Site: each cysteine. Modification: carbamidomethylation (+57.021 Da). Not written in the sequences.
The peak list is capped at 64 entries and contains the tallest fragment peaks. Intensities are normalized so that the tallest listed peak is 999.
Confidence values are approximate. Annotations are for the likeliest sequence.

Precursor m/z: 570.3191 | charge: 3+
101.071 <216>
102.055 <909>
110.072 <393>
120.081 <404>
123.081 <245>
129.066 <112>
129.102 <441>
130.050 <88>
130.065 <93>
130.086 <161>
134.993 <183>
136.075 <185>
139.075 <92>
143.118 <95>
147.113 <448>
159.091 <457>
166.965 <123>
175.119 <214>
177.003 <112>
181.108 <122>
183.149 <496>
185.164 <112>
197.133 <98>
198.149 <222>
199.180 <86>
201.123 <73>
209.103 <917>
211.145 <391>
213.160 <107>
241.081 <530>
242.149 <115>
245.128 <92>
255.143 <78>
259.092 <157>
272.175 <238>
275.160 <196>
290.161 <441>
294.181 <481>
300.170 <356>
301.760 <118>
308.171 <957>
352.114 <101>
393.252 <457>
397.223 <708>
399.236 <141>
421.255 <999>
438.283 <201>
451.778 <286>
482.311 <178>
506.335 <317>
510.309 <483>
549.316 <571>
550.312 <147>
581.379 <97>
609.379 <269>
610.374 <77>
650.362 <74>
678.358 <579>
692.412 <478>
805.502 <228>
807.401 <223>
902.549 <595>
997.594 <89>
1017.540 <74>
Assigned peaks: 147.113 = y1 +K | 294.181 = y2 +F | 393.252 = y3 +V | 506.335 = y4 +I | 692.412 = y5 +W | 805.502 = y6 +L | 902.549 = y7 +P | 451.778 = y7++ | 209.103 = b2 +HA | 308.171 = b3 +V | 421.255 = b4 +I | 549.316 = b5 +Q | 275.160 = b5++ | 678.358 = b6 +E | 807.401 = b7 +E | 1017.540 = b9 +PL | 129.102 = y1-H2O | 130.086 = y1-NH3 | 290.161 = b3-H2O | 181.108 = a2 | 650.362 = a6 | 183.149 = internal PL-CO | 185.164 = internal VI-CO | 211.145 = internal PL | 213.160 = internal VI | 241.081 = internal EE-H2O | 242.149 = internal IQ | 259.092 = internal EE | 272.175 = internal LW-CO | 300.170 = internal LW | 397.223 = internal PLW | 399.236 = internal WIV | 510.309 = internal PLWI | 609.379 = internal PLWIV | 101.071 = imm. Q | 102.055 = imm. E | 110.072 = imm. H | 120.081 = imm. F | 159.091 = imm. W
Ranking:
* HAVIQEEPLWIVFK - 0.99
PTMs: none
Elemental formula: C83H125N19O20
Calculated monoisotopic mass: 1707.9348 Da
Residues whose order the peaks leave open: H1-A2

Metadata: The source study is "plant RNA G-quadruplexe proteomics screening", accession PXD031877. The sample was obtained from Arabidopsis thaliana. Proteomics screen to find RNA G-quadruplex (rG4) binding proteins in Arabidopsis thaliana. Biotinylated rG4 bait or single-stranded RNA (for comparison) was used to pull down proteins from seedling lysate, with two biological repeats per bait. Experimental condition: material: 7-day-old seedling lysate. Digest: trypsin. The experiment used Q Exactive HF-X as its mass spectrometer.